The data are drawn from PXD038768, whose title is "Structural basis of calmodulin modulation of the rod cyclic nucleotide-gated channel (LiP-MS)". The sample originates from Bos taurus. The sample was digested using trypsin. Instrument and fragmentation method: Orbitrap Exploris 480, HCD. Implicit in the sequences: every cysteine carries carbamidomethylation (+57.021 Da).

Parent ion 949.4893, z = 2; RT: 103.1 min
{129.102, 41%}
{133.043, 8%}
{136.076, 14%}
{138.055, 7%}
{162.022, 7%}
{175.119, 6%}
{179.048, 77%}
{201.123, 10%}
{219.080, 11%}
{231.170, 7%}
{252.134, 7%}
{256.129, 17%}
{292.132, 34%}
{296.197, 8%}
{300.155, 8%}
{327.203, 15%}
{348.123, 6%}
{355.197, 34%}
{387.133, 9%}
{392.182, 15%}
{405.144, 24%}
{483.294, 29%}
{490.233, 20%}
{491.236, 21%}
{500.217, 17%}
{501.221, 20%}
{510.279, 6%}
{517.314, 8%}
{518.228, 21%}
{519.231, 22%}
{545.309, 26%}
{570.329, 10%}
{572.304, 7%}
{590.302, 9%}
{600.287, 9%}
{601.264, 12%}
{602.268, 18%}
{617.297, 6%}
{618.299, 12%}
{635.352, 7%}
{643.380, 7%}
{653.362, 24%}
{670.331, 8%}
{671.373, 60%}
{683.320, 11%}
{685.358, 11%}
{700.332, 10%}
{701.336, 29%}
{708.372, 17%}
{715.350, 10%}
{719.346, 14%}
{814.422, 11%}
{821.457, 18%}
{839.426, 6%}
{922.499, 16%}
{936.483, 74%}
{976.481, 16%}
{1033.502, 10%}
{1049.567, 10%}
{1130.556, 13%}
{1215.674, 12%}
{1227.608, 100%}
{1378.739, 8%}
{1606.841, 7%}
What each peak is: 179.048 = y1 | 292.132 = y2 | 976.481 = y8 | 1033.502 = y9 | 1130.556 = y10 | 1227.608 = y11 | 572.304 = b6 | 671.373 = b7 | 922.499 = b10 | 510.279 = b11++ | 1215.674 = b13 | 1378.739 = b14 | 1606.841 = b16 | 300.155 = b3-NH3 | 653.362 = b7-H2O | 643.380 = a7 | 252.134 = internal-PPG | 256.129 = internal-PSA | 355.197 = internal-PSAV | 392.182 = internal-YLD | 545.309 = internal-PPGPPV | 570.329 = internal-PPVYL | 685.358 = internal-PPVYLD | 133.043 = imm. C(cam) | 136.076 = imm. Y
Call: TSKPSAVPPGPPVYLDLC (high, 99%)
Modifications: only the fixed ones
Chemical formula: C86H136N20O26S
Matched intensity: 47%
Bond coverage: 10 of 17
Protein: Microtubule associated protein 1B (MAP1B, A0A3Q1MTY6)
Organism: Bos taurus
Neutral mass: 1896.964 Da
Specificity: one end was not made by the enzyme